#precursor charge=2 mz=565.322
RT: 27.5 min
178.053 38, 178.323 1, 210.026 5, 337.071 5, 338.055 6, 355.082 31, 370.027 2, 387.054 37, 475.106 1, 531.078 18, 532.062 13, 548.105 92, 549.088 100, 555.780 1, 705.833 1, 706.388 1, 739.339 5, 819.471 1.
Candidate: PNVIGVQFQK
Estimated probability: 60%
Precursor neutral mass: 1128.629 Da
Ion assignments:
* 706.39 = y6
* 819.47 = y7

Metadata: The sample was sourced from Staphylococcus aureus. Recorded for this sample: strain: USA300 JE2; material: cells; medium: tryptic soy agar with 100 mM MgCl2; time: 24 h growth; extract: streptavidin enrichment of probe-labelled proteins. The peptides result from digestion with trypsin. Data were collected with CID fragmentation on LTQ Orbitrap.